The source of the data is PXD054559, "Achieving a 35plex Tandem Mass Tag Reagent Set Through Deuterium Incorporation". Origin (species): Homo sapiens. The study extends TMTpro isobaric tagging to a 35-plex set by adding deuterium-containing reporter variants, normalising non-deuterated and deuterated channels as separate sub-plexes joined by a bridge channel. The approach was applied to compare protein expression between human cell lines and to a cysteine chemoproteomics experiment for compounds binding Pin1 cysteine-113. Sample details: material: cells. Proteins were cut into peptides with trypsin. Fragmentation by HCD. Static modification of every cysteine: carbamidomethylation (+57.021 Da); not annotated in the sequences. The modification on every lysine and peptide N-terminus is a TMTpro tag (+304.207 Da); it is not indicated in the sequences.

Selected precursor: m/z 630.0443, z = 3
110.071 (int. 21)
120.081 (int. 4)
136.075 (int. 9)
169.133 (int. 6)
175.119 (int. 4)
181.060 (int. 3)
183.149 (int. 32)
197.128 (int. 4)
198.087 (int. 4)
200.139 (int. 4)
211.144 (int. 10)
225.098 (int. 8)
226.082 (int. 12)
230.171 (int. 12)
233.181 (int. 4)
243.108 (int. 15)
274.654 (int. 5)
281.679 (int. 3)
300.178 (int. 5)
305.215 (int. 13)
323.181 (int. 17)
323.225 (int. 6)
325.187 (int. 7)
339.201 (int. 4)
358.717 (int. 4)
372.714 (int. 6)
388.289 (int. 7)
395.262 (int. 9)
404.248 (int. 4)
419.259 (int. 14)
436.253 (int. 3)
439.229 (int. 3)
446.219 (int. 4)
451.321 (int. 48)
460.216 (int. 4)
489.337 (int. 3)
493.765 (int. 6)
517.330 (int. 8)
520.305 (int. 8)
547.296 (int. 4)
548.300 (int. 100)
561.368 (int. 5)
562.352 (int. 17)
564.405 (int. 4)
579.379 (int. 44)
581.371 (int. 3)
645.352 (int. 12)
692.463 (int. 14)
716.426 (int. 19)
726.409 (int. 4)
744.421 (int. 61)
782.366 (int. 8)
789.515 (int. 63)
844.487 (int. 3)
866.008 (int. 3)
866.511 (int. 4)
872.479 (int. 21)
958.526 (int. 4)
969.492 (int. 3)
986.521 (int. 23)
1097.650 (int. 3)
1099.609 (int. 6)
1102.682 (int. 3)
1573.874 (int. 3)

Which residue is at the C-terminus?
It is lysine (K).

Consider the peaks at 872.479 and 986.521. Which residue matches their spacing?
The separation is 114.042, consistent with asparagine (N) at residue mass 114.043.

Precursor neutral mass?
1887.111 Da, calculated as (m/z − 1.00728) × 3.

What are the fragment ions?
548.30 (b2), 789.52 (y4), 744.42 (b4), 451.32 (y1), 579.38 (y2), 183.15 (internal-LP-CO), 986.52 (b6), 872.48 (b5), 716.43 (a4), 562.35 (y2-NH3), 243.11 (internal-QN), 692.46 (y3), 419.26 (b1), 305.22 (tag ion), 645.35 (b3), 211.14 (internal-LP), 395.26 (y4^2+), 520.31 (a2), 325.19 (internal-PVQ), 169.13 (internal-PV-CO), 1099.61 (b7), 561.37 (y2-H2O), 958.53 (a6), 726.41 (b4-H2O), 197.13 (internal-PV), 339.20 (internal-PIQ), 439.23 (internal-PVQN), 844.49 (a5), 281.68 (y2-NH3^2+), 969.49 (b6-NH3)

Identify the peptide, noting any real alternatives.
{"NEPVQNLPIQK": 0.99}